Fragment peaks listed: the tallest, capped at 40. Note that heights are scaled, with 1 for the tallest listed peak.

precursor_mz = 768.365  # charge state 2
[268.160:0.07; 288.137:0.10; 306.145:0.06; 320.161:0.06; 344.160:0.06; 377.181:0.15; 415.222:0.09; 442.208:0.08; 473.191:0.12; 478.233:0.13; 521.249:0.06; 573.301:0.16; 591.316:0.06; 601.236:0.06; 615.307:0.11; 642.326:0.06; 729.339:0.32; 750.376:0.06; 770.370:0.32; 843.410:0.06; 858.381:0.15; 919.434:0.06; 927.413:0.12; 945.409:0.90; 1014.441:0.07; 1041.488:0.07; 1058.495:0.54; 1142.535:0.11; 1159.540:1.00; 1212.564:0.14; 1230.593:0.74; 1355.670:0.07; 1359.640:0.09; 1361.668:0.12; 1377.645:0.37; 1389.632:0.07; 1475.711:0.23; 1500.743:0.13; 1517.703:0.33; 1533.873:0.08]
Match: GTFATLSELH(cam)C(cam)DK, probability 0.55; or GTFATLSELHC(cam)D(cam)K, probability 0.15; or other, probability 0.30
The peaks do not settle the modification site.
Measured neutral mass: 1534.715 Da
Annotated peaks, assuming the first:
ion	m/z
y5+	729.339
y6+	858.381
y7+	945.409
y8+	1058.495
y9+	1159.540
y10+	1230.593
y11+	1377.645
b3+	306.145
b4+	377.181
b5+	478.233
b6+	591.316
b12+	1389.632
y7-H2O+	927.413
y9-NH3+	1142.535
y10-H2O+	1212.564
y11-H2O+	1359.640
b3-H2O+	288.137
b6-H2O+	573.301
int(TFA)	320.161

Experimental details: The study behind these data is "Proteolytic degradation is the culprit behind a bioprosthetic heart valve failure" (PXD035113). Sample source (organism): Homo sapiens. The protein sample was treated with trypsin for digestion. The data come from maXis.